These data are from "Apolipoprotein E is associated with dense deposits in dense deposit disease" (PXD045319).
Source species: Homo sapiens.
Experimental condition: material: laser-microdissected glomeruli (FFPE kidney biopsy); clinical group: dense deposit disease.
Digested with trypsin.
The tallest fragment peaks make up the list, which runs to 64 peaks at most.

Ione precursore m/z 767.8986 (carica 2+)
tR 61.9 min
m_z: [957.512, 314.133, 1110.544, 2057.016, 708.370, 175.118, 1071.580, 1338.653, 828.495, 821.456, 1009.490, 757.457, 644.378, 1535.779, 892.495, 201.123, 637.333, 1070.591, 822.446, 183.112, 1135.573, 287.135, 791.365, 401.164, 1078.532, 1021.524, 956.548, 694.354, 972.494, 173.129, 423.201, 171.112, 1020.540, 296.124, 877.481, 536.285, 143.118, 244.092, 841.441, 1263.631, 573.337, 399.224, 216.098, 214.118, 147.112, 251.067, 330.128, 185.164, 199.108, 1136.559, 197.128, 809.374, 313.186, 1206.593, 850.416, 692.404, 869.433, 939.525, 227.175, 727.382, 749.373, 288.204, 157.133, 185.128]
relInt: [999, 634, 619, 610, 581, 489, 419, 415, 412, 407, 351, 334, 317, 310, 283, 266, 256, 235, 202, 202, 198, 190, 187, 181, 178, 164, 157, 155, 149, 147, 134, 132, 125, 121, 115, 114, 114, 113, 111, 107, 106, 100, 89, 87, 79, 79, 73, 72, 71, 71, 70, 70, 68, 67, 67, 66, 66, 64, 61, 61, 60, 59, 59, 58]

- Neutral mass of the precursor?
  Take the m/z, subtract 1.00728, multiply what remains by 2, and you get 1533.783 Da.

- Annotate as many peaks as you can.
  y1 = 175.118, y3 = 423.201, y4 = 536.285, y5 = 637.333, y6 = 708.370, y7 = 821.456, y8 = 892.495, y9 = 1020.540, y10 = 1135.573, y12 = 1263.631, b2 = 201.123, y5-CH4SO = 573.337, y7-CH4SO = 757.457, y8-CH4SO = 828.495, y9-CH4SO = 956.548, y10-CH4SO = 1071.580, b2-H2O = 183.112, a2 = 173.129, SAG internal = 216.098, GAD internal = 244.092, SAGA internal = 287.135, QAL internal = 313.186

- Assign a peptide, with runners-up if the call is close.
  ISAGADQALATLTM[Oxidation]R
How sure: 0.99

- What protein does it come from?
  Tensin-2 (TNS2, Q63HR2), residues 251 to 265.

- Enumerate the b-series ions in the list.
  b2.

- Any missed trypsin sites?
  There are none.